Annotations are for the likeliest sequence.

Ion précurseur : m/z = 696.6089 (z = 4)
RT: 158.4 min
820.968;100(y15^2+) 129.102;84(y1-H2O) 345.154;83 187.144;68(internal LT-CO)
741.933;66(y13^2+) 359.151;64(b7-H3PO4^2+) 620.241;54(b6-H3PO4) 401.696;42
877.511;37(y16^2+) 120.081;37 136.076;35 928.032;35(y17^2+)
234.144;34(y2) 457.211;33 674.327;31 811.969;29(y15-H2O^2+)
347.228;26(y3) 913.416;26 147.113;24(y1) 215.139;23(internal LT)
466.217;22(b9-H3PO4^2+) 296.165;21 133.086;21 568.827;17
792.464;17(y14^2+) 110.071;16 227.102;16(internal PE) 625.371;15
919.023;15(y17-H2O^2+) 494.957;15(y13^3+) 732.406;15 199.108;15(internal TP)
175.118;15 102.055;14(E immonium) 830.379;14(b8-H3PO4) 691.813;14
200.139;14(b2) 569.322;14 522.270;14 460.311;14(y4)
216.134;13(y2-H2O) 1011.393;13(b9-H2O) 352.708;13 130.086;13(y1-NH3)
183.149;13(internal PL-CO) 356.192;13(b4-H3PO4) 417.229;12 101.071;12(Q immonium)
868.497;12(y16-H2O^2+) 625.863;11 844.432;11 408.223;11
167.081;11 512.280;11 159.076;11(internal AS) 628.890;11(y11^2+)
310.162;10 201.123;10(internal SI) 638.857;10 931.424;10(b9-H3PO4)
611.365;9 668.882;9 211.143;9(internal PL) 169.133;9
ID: KASS[Phospho]PS[Phospho]PLTIGTPESQRKPSIILSK at M+1 (0.65) / KAS[Phospho]SPS[Phospho]PLTIGTPESQRKPSIILSK at M+1 (0.30)
Protein's organism: Homo sapiens | Neutral mass: 2782.406 Da (M+1 peak)

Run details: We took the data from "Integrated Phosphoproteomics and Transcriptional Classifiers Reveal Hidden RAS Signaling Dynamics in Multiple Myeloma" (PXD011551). Sampled organism(s): Homo sapiens. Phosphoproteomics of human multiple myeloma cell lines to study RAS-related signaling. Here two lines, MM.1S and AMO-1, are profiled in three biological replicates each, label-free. The sample: health: multiple myeloma; strain: AMO-1; extract: phosphopeptide enrichment (Fe3+-IMAC). The proteins were cleaved with trypsin. These are HCD spectra acquired on Q Exactive Plus.